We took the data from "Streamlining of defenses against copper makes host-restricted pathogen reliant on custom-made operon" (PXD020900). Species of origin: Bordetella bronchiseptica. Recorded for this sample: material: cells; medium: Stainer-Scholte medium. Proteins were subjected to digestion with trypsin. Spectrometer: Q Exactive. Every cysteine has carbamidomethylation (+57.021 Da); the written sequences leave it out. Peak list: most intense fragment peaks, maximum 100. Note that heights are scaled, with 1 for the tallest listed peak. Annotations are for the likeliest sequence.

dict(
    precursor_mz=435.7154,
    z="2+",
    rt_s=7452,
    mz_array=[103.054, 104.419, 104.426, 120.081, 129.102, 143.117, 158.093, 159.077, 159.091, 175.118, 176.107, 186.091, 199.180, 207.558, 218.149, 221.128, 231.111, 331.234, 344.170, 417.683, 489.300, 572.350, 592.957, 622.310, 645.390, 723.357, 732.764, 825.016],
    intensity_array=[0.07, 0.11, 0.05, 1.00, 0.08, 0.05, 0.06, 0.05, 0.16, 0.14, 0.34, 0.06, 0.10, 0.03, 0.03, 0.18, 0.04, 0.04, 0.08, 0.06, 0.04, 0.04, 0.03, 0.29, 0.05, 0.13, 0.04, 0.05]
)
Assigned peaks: 120.081 imm. F, 622.310 y5, 221.128 a2, 159.091 imm. W, 175.118 y1, 723.357 y6, 344.170 y2-NH3, 158.093 y1-NH3, 159.077 internal-TG, 231.111 b2-H2O
Match: FTGGFWR, 0.95
PTMs: none | Formula: C43H55N11O9 | Cleavages seen: 3 of 6 | Protein match: Homogentisate 1,2-dioxygenase (hmgA, Q7WNZ3) | Organism: Bordetella bronchiseptica | Observed mass: 869.416 Da | Residues whose order the peaks leave open: G3-W6